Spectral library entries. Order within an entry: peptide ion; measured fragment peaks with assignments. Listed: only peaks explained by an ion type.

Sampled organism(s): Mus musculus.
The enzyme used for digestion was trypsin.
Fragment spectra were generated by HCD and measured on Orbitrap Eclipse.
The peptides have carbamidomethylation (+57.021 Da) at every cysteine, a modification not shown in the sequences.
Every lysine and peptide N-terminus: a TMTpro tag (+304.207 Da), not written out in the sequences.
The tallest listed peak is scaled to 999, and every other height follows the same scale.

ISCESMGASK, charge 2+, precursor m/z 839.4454
248.0698 32 internal SC
305.2147 537 whole tag
377.1133 41 internal SCE
390.3039 564 a1
418.2988 999 b1
451.3203 427 y1
464.1444 28 internal SCES
477.3349 28 a2
487.3210 30 b2-H2O
505.3310 236 b2
520.3419 31 y2-H2O
538.3524 557 y2
609.3896 236 y3
637.3666 113 a3
647.3521 44 b3-H2O
648.4001 26 y4-H2O
665.3618 194 b3
666.4111 626 y4
766.4094 152 a4
794.4045 482 b4
797.4518 309 y5
830.4382 153 p-H2O++
853.4409 86 a5
863.4251 83 b5-H2O
866.4743 31 y6-H2O
881.4361 492 b5
884.4832 422 y6
984.4819 127 a6
994.4668 91 b6-H2O
995.5178 49 y7-H2O
1012.4769 282 b6
1013.5251 168 y7
1069.4982 431 b7
1112.5400 144 a8
1122.5277 27 b8-H2O
1140.5354 469 b8
1173.5573 224 y8
1199.5732 64 a9
1209.5564 61 b9-H2O
1227.5679 245 b9
1242.5815 69 y9-H2O
1260.5887 748 y9
How sure: firm, 99%